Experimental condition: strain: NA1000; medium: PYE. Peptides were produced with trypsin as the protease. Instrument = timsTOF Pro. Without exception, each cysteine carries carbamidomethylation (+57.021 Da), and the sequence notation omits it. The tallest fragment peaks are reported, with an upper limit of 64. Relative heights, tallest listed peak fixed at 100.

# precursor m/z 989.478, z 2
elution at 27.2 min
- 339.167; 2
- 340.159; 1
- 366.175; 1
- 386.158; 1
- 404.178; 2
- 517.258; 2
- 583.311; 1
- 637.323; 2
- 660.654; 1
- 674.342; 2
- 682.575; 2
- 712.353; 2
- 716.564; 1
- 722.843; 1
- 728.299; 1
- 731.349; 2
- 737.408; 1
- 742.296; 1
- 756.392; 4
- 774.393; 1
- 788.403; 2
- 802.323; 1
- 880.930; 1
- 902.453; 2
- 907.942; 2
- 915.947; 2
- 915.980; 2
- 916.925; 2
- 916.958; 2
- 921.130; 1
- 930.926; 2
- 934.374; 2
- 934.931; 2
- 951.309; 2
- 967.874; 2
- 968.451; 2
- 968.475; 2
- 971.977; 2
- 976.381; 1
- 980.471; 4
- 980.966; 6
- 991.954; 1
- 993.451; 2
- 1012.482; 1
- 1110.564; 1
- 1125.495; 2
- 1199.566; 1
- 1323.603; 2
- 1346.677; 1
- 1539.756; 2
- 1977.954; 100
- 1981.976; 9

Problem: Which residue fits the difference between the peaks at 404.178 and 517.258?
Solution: Spacing 113.080 -> leucine or isoleucine (L/I), residue mass 113.084.

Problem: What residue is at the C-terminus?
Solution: Glutamate, E.

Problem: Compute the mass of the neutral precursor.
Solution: The value is 1976.941 Da, the product of (m/z − 1.00728) and 2.

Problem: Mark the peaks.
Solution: [(340.159, "b3"), (386.158, "y4-H2O"), (404.178, "y4"), (517.258, "y5"), (637.323, "b6-H2O"), (722.843, "b13-NH3(2+)"), (731.349, "b13(2+)"), (756.392, "b7"), (915.947, "b17(2+)"), (968.475, "b9"), (980.471, "p-H2O(2+)"), (980.966, "p-NH3(2+)"), (993.451, "y9-NH3"), (1125.495, "y10"), (1323.603, "y12"), (1346.677, "b12")]

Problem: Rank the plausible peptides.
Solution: HTTTTLTPDQIHDIGQAE, probability 99%

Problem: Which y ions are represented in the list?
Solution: y4, y5, y10 and y12.